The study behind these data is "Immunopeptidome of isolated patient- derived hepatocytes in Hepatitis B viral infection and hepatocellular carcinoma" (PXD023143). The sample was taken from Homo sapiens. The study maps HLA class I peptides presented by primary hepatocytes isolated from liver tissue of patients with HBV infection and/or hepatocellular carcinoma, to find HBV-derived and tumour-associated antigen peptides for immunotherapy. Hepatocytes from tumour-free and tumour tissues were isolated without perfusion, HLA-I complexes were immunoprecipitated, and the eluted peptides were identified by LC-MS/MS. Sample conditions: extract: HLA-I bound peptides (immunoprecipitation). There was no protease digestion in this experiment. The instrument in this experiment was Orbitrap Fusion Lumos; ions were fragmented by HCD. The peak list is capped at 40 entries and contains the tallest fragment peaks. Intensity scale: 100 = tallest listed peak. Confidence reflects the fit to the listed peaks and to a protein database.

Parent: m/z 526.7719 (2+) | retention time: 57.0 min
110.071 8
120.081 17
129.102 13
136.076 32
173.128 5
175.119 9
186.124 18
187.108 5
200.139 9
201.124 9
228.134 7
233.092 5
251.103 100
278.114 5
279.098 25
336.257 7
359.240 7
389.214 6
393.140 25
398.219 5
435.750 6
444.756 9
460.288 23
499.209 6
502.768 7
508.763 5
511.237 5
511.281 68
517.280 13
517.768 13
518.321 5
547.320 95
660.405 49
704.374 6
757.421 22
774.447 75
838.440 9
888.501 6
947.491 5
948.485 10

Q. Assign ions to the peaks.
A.
251.103	a2
547.320	y5
774.447	y7
660.405	y6
136.076	imm(Y)
279.098	b2
393.140	b3
460.288	y4
757.421	y7-NH3
517.768	precursor-H2O^2+
175.119	y1
200.139	NL-CO internal
201.124	LS internal
228.134	NL internal
359.240	y3
278.114	YN internal
173.128	LS-CO internal

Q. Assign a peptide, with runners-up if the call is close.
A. DYNLSTALR [99%]

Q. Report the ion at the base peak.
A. That peak, m/z 251.103, is a2: the first 2 residues (DY), charge 1+, minus CO.

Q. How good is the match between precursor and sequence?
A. The error is -0.5 ppm relative to the theoretical m/z of 526.7722.